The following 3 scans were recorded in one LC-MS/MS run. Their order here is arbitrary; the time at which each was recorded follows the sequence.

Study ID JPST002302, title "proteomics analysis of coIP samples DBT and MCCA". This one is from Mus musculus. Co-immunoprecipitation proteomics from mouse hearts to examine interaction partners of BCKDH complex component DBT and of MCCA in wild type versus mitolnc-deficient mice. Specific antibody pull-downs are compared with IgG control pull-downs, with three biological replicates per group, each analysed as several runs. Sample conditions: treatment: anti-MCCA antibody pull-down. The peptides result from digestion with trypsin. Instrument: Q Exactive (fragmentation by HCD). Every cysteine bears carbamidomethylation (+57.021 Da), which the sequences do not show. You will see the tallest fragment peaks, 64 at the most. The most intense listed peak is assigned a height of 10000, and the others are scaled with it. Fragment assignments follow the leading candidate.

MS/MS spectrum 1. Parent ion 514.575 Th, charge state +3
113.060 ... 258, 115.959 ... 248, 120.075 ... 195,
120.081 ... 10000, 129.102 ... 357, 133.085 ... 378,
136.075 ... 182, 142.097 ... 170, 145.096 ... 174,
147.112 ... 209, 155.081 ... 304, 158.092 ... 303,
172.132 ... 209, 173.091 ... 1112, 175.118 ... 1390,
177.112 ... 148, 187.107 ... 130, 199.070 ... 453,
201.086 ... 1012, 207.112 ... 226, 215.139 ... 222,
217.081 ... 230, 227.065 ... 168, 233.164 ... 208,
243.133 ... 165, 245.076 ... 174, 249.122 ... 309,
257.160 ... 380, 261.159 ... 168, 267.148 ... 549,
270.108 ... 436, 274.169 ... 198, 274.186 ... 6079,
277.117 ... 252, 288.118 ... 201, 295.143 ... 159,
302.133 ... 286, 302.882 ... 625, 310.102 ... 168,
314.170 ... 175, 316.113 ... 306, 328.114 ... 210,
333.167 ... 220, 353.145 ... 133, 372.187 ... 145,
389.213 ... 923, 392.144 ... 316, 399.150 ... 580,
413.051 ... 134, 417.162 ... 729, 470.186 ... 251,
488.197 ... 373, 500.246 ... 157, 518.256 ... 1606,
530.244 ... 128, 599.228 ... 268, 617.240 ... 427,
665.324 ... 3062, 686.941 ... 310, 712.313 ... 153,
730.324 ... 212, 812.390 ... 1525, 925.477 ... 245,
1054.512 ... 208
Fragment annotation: 120.081 [imm F]; 158.092 [y(1)-NH3]; 173.091 [a(2)]; 175.118 [y(1)]; 199.070 [int DT-H2O]; 201.086 [b(2)]; 215.139 [int EL-CO]; 217.081 [int DT]; 233.164 [int LF-CO]; 243.133 [int EL]; 245.076 [int Q[Deamidated]D]; 249.122 [int FE-CO]; 257.160 [y(2)-NH3]; 261.159 [int LF]; 267.148 [int FF-CO]; 274.186 [y(2)]; 277.117 [int FE]; 288.118 [a(3)]; 295.143 [int FF]; 302.133 [int TAE]; 314.170 [int AEL]; 316.113 [b(3)]; 333.167 [y(5)++]; 372.187 [y(3)-NH3]; 389.213 [y(3)]; 392.144 [int FED]; 399.150 [b(4)-H2O]; 417.162 [b(4)]; 470.186 [b(5)-H2O]; 488.197 [b(5)]; 500.246 [y(4)-H2O]; 518.256 [y(4)]; 599.228 [b(6)-H2O]; 617.240 [b(6)]; 665.324 [y(5)]; 712.313 [b(7)-H2O]; 730.324 [b(7)]; 812.390 [y(6)]; 925.477 [y(7)]; 1054.512 [y(8)]
Possible identities:
* AQ[Deamidated]DTAELFFEDVR (near certain)
RT: 30.9 min

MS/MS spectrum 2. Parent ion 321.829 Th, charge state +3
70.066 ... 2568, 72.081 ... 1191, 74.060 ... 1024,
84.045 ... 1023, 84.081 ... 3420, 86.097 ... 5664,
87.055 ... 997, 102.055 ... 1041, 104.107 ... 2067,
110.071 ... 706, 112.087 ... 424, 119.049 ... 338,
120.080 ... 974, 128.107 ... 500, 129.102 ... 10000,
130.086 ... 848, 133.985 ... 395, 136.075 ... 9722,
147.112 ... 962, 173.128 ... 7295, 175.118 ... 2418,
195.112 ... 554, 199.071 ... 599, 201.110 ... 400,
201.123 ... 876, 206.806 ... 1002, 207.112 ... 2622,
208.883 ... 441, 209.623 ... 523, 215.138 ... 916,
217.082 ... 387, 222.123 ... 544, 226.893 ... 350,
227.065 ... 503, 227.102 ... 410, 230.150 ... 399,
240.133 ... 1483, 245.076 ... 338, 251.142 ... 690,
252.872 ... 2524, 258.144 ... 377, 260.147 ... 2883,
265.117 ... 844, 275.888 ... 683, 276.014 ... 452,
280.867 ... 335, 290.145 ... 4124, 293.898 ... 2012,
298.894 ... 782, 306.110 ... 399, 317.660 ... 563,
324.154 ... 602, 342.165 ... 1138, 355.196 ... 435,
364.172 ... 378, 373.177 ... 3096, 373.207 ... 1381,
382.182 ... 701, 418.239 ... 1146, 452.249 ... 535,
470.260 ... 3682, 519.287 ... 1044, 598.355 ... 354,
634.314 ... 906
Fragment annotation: 74.060 [imm T]; 84.045 [imm E-H2O]; 84.081 [imm K-NH3]; 86.097 [imm L/I]; 102.055 [imm E]; 112.087 [imm R-NH3]; 173.128 [a(2)]; 175.118 [y(1)]; 201.110 [y(3)-NH3++]; 201.123 [b(2)]; 209.623 [y(3)++]; 251.142 [y(4)-H2O++]; 260.147 [y(4)++]; 290.145 [y(2)]; 317.660 [y(5)++]; 373.177 [y(6)-H2O++]; 382.182 [y(6)++]; 418.239 [y(3)]; 519.287 [y(4)]; 634.314 [y(5)]
Possible identities:
* SLEDTKN[Deamidated]R (near certain)
RT: 5.4 min

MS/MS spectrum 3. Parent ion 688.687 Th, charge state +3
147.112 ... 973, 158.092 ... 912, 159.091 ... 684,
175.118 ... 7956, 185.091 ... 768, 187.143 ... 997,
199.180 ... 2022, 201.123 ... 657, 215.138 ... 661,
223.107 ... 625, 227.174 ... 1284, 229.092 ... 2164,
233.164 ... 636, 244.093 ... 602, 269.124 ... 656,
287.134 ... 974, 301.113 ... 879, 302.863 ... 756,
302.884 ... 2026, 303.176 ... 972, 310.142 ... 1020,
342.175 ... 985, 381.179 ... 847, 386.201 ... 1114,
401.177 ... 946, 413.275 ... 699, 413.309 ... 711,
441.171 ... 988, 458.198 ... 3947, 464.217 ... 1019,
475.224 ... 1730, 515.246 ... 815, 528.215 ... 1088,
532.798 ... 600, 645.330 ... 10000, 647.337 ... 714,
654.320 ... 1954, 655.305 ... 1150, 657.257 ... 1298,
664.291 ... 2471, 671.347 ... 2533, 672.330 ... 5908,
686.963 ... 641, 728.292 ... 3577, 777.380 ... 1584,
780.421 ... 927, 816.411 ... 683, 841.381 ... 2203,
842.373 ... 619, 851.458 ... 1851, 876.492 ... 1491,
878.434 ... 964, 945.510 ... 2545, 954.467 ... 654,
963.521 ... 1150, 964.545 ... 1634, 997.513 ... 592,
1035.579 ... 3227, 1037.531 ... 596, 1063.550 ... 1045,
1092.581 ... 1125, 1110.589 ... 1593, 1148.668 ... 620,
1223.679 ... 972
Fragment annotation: 147.112 [y(1)]; 199.180 [a(2)]; 227.174 [b(2)]; 310.142 [y(2)]; 381.179 [y(3)]; 464.217 [y(4)-CH4SO]; 528.215 [y(4)]; 657.257 [y(5)]; 664.291 [y(6)-CH4SO]; 728.292 [y(6)]; 777.380 [y(7)-CH4SO]; 841.381 [y(7)]; 876.492 [b(8)]; 945.510 [b(9)-H2O]; 954.467 [y(8)]; 963.521 [b(9)]; 1037.531 [y(9)-CH4SO]; 1092.581 [b(10)-H2O]; 1110.589 [b(10)]; 1223.679 [b(11)]
Possible identities:
* LLVEHQGVSFLLAEM[Oxidation]AM[Dioxidation]K (very likely)
RT: 27.8 min